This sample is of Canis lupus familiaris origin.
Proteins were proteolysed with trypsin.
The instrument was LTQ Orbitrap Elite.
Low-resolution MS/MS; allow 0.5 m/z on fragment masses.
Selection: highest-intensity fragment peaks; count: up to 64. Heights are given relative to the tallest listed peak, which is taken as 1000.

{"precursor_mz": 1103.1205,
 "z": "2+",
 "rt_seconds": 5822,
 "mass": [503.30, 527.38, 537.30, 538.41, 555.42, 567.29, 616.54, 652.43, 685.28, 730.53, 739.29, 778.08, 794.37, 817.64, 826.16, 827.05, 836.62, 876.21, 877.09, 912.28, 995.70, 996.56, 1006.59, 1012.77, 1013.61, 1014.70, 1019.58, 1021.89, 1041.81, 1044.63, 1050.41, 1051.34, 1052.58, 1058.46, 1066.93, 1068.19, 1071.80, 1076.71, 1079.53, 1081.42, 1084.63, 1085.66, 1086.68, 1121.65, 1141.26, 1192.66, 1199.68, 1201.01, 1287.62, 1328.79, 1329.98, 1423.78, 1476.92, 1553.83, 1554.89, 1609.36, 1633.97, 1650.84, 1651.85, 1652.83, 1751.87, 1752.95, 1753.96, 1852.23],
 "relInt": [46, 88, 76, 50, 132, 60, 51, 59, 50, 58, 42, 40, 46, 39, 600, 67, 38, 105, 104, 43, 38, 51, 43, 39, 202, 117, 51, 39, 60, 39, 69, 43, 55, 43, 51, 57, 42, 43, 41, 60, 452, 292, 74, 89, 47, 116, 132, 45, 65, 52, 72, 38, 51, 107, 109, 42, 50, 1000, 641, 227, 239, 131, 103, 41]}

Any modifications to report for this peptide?
No reportable modification.

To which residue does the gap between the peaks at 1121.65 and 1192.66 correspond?
The two peaks differ by 71.01; this matches alanine (A), residue mass 71.04.

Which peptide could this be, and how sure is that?
KILVTPPQEDAPSVNITNIR
Estimated probability: 99%

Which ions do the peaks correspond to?
y4 (503.30) | y5 (616.54) | y6 (730.53) | y9 (1013.61) | y10 (1084.63) | y11 (1199.68) | y12 (1328.79) | y14 (1553.83) | y15 (1650.84) | y15²⁺ (826.16) | y16 (1751.87) | b5 (555.42) | b6 (652.43) | b9 (1006.59) | b10 (1121.65) | b11 (1192.66) | y9-NH3 (996.56) | b5-H2O (537.30) | a5 (527.38) | y9 isotope (1014.70) | y10 isotope (1085.66) | y14 isotope (1554.89) | y15 isotope (1651.85) | y16 isotope (1752.95)

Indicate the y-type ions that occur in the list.
y4, y5, y6, y9, y10, y11, y12, y14, y15 and y16.

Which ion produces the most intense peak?
m/z 1650.84 is identified as y15, representing the last 15 residues (PPQEDAPSVNITNIR), charge 1+.

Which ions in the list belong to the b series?
b5, b6, b9, b10 and b11.

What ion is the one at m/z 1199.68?
The ion y11 accounts for m/z 1199.68: the last 11 residues (DAPSVNITNIR), charge 1+.